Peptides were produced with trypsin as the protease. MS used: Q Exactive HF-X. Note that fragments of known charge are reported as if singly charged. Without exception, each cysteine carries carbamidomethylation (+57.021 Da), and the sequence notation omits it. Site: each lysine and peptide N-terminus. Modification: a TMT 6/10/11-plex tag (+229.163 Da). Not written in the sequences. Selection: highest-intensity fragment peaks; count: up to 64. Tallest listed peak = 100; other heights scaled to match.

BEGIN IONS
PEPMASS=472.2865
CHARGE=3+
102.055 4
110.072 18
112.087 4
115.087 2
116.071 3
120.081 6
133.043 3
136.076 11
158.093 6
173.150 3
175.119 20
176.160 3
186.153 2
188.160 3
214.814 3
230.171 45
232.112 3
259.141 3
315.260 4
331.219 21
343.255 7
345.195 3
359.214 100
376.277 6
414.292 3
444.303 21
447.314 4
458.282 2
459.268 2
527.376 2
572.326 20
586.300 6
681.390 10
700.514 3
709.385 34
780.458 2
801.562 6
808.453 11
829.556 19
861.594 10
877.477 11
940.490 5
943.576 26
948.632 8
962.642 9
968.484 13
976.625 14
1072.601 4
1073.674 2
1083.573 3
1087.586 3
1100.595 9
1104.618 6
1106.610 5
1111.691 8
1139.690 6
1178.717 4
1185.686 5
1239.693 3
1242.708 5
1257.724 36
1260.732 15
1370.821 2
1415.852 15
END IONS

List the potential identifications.
LKEFYTR [0.98]

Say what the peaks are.
| m/z | ion |
|---|---|
| 175.119 | y1+ |
| 586.300 | y4+ |
| 1072.601 | y6+ |
| 343.255 | b1+ |
| 700.514 | b2+ |
| 829.556 | b3+ |
| 976.625 | b4+ |
| 1139.690 | b5+ |
| 158.093 | y1-NH3+ |
| 259.141 | y2-NH3+ |
| 315.260 | a1+ |
| 801.562 | a3+ |
| 948.632 | a4+ |
| 1111.691 | a5+ |
| 102.055 | imm. E |
| 112.087 | imm. R-NH3 |
| 120.081 | imm. F |
| 136.076 | imm. Y |
| 230.171 | whole tag |

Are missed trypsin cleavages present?
1 missed: after K2.